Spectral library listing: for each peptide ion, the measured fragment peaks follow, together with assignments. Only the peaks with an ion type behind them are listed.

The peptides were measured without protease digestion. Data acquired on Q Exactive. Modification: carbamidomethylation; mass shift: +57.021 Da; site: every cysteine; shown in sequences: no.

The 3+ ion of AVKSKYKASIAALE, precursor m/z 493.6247
143.082 (3) [internal AA]
143.118 (46) [a2]
148.061 (100) [y1]
157.134 (12) [internal IA-CO]
171.113 (16) [b2]
185.129 (9) [internal IA]
200.140 (4) [internal KA]
216.134 (4) [internal KS]
228.171 (4) [internal VK]
243.134 (4) [y2-H2O]
254.150 (6) [internal ASI-H2O]
256.166 (3) [internal IAA]
261.145 (29) [y2]
272.160 (6) [internal ASI]
299.208 (4) [b3]
343.198 (4) [internal ASIA]
368.229 (3) [b4-H2O]
386.240 (9) [b4]
438.769 (3) [b8²⁺]
482.286 (5) [b9²⁺]
507.290 (5) [internal KSKY]
514.335 (6) [b5]
538.827 (8) [b10²⁺]
565.342 (6) [b11-H2O²⁺]
574.346 (21) [b11²⁺]
600.858 (4) [b12-H2O²⁺]
609.865 (32) [b12²⁺]
659.390 (5) [b6-H2O]
677.399 (6) [b6]
805.494 (6) [b7]
858.521 (3) [b8-H2O]
876.533 (11) [b8]
963.565 (7) [b9]
1076.651 (5) [b10]
1147.685 (4) [b11]
1218.723 (4) [b12]
Confidence: almost certain

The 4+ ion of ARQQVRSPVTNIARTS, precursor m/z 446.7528
189.087 (1) [y2-H2O]
207.098 (5) [y2]
211.119 (18) [b2-NH3]
216.098 (5) [internal TN]
228.146 (8) [b2]
242.635 (1) [b4²⁺]
266.150 (1) [internal SPV-H2O]
274.164 (1) [y5²⁺]
276.159 (3) [b7³⁺]
284.161 (5) [internal SPV]
329.193 (1) [internal ART]
341.229 (1) [internal IAR]
346.173 (2) [y3-NH3]
356.204 (6) [b3]
363.198 (25) [y3]
370.220 (9) [b6²⁺]
404.731 (5) [b7-H2O²⁺]
413.736 (29) [b7²⁺]
416.226 (5) [y4-H2O]
434.236 (100) [y4]
462.264 (2) [b8²⁺]
484.262 (8) [b4]
511.797 (44) [b9²⁺]
547.321 (31) [y5]
553.316 (32) [b10-H2O²⁺]
562.321 (16) [b10²⁺]
583.332 (6) [b5]
610.336 (3) [b11-H2O²⁺]
610.831 (5) [b11-NH3²⁺]
619.342 (57) [b11²⁺]
644.336 (14) [y6-NH3]
661.362 (18) [y6]
744.399 (2) [y7-H2O]
745.384 (14) [y7-NH3]
762.406 (6) [y7]
809.438 (8) [b7-NH3]
Confidence: almost certain

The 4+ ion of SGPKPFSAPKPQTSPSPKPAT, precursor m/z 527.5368
145.061 (11) [b2]
270.145 (27) [y3-H2O]
283.177 (7) [internal GPK]
286.141 (18) [internal TSP]
288.156 (100) [y3]
309.156 (23) [internal PQT-H2O]
313.188 (24) [internal SPK]
327.166 (14) [internal PQT]
332.163 (13) [internal PFS]
349.198 (28) [y7²⁺]
370.209 (6) [b4]
377.698 (6) [b8-H2O²⁺]
410.240 (17) [internal PSPK]
416.252 (20) [y4]
513.304 (78) [y5]
552.316 (7) [internal PKPQT]
600.340 (24) [y6]
603.324 (12) [b12-NH3²⁺]
611.834 (6) [b12²⁺]
614.330 (42) [b6]
628.344 (11) [internal PKPFSA]
639.350 (11) [internal PKPQTS]
653.351 (23) [b13-H2O²⁺]
662.355 (6) [b13²⁺]
679.379 (11) [y7-H2O]
683.352 (44) [b7-H2O]
696.868 (14) [b14-H2O²⁺]
697.390 (78) [y7]
701.363 (63) [b7]
744.401 (6) [a8]
772.400 (76) [b8]
1110.577 (12) [y11]
Confidence: almost certain

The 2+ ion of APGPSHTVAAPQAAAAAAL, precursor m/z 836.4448
141.102 (1) [a2]
143.082 (5) [internal AA]
169.097 (5) [b2]
185.093 (1) [internal PS]
198.124 (1) [a3]
203.140 (2) [y2]
214.119 (9) [internal AAA]
226.119 (20) [b3]
240.134 (1) [internal AAP]
285.156 (8) [internal AAAA]
297.156 (21) [internal APQ]
368.194 (17) [internal AAPQ]
409.711 (2) [b9²⁺]
439.230 (12) [internal PQAAA]
445.231 (2) [b10²⁺]
476.226 (2) [internal PGPSH]
493.758 (4) [b11²⁺]
510.268 (13) [internal PQAAAA]
522.268 (9) [internal PSHTV]
549.277 (2) [b12-NH3²⁺]
557.786 (43) [b12²⁺]
584.301 (5) [b13-H2O²⁺]
593.305 (100) [b13²⁺]
619.818 (5) [b14-H2O²⁺]
628.824 (81) [b14²⁺]
655.333 (4) [b15-H2O²⁺]
664.342 (54) [b15²⁺]
699.860 (18) [b16²⁺]
729.365 (2) [b8-H2O]
747.381 (12) [b8]
783.438 (2) [y9]
790.426 (2) [a9]
800.404 (5) [b9-H2O]
818.418 (30) [b9]
861.456 (2) [a10]
871.439 (5) [b10-H2O]
889.454 (63) [b10]
1114.566 (7) [b12]
1185.602 (7) [b13]
1256.639 (6) [b14]
1327.686 (5) [b15]
Confidence: almost certain

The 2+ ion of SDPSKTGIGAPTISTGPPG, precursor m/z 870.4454
155.082 (11) [y2-H2O]
173.092 (31) [y2]
181.098 (2) [internal PT-H2O]
185.092 (2) [internal PS]
195.114 (1) [internal PP]
199.108 (1) [internal PT]
213.087 (1) [internal DP]
246.109 (3) [internal STG]
252.134 (2) [y3-H2O]
270.145 (100) [y3]
312.192 (2) [internal PTI]
313.187 (9) [internal PSK]
327.167 (17) [y4]
343.162 (3) [internal STGP]
428.215 (4) [y5]
515.247 (8) [b5]
557.296 (2) [internal PTISTG]
584.342 (11) [internal PSKTGI]
616.294 (6) [b6]
628.329 (2) [y7]
769.417 (2) [y17²⁺]
786.399 (6) [b8]
826.427 (10) [y9]
896.444 (2) [b10-H2O]
914.460 (10) [b10]
954.487 (3) [y11]
1225.646 (7) [b13]
1470.752 (8) [b16]
Confidence: almost certain